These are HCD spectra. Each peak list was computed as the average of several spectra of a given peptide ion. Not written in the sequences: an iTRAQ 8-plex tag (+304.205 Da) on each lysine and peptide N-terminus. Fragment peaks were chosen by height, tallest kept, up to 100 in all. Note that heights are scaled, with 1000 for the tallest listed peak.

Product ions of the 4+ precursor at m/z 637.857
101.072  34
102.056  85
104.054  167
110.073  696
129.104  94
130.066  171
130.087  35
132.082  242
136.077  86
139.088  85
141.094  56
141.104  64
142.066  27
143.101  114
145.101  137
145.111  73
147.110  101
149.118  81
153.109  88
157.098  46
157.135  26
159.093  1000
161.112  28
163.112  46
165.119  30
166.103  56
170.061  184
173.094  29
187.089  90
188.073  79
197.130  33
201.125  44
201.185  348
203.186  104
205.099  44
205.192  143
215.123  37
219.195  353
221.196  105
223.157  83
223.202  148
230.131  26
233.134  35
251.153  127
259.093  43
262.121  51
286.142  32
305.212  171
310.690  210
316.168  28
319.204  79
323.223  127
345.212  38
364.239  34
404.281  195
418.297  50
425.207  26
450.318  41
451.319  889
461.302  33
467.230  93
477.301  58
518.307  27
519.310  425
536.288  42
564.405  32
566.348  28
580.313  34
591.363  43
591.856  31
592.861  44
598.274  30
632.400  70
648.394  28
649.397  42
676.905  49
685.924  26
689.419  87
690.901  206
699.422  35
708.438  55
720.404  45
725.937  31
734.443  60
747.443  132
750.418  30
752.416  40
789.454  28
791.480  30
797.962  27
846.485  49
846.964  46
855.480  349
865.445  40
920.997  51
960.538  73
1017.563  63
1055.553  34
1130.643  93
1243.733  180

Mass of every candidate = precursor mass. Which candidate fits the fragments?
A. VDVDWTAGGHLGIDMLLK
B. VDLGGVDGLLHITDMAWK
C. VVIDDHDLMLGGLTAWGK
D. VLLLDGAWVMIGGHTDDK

Result: B, VDLGGVDGLLHITDMAWK.

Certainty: 99%
Identified fragments: y1 +K = 451.319 | y2^2 +W = 319.204 | y3 +A = 708.438 | y6 +TDM = 1055.553 | b1 +V = 404.281 | b2 +D = 519.310 | b3 +L = 632.400 | b4 +G = 689.419 | b7 +GVD = 960.538 | b8 +G = 1017.563 | b9 +L = 1130.643 | b10 +L = 1243.733 | b11^2 +H = 690.901 | b12^2 +I = 747.443 | b13^2 +T = 797.962 | b14^2 +D = 855.480 | b15^2 +M = 920.997 | y2-NH3^2 = 310.690 | b14-H2O^2 = 846.485 | internal GV-CO = 129.104 | internal GV = 157.098 | internal LH-CO = 223.157 | internal LH = 251.153 | internal DLG = 286.142 | internal LLH = 364.239 | internal HITD = 467.230 | immonium M = 104.054 | immonium H = 110.073 | immonium W = 159.093 | tag ion = 305.212